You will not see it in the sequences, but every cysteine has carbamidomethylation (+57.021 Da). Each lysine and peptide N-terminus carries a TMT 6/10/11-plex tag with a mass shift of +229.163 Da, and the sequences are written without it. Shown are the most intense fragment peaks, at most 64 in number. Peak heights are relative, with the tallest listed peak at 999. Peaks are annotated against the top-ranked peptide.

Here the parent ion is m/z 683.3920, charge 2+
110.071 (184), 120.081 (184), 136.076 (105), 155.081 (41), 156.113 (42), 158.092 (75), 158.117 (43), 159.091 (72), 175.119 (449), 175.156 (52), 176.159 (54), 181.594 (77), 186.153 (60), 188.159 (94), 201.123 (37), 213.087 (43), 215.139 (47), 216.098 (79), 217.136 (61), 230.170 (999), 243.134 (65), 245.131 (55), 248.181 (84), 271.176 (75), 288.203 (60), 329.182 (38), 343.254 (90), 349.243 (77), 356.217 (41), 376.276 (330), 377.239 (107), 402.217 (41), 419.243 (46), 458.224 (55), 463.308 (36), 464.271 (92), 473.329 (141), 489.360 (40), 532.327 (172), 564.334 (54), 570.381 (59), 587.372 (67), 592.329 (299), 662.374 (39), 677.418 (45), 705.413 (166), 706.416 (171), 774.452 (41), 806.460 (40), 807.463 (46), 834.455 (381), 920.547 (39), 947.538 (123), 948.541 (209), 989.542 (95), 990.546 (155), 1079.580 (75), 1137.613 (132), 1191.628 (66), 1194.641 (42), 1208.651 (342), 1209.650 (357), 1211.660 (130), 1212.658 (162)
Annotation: 175.119: y1 +R, 288.203: y2 +L, 419.243: y3 +M, 532.327: y4 +L, 774.452: y6 +IE, 989.542: y8 +SQ, 377.239: b1 +F, 464.271: b2 +S, 592.329: b3 +Q, 705.413: b4 +I, 834.455: b5 +E, 947.538: b6 +L, 158.092: y1-17, 271.176: y2-17, 402.217: y3-17, 349.243: a1, 564.334: a3, 677.418: a4, 806.460: a5, 329.182: int SQI, 356.217: int IEL, 458.224: int SQIE, 120.081: imm(F), 230.170: whole tag
Best hit: FSQIELMLR (99%)
Modified residues: only the fixed ones
Calculated mass: 1364.7689 Da
Mass error: +0.4 ppm
Cleavages seen: 8 of 8
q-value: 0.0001
Source protein: Ankyrin repeat domain 22 (ANKRD22, A0A4X1V4U4)
Precursor neutral mass: 1364.769 Da
Order not shown by the fragments: none

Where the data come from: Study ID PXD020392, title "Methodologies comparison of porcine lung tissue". Origin (species): Sus scrofa domesticus. The study compares lung proteomes of control pigs and pigs that breathed hydrogen sulfide, using this as a test case for MS2, SPS-MS3 and real-time-search MS3 acquisition of TMT-labelled peptides. All conditions are pooled in one TMT 11-plex, so each run holds a mix of control and H2S samples and differs only in acquisition method. Sample conditions: material: lung tissue; tmt mix: control and hydrogen sulfide inhalation lung samples; fraction: fraction 4. The digestion used trypsin. Mass spectrometer Orbitrap Fusion Lumos, fragmentation HCD.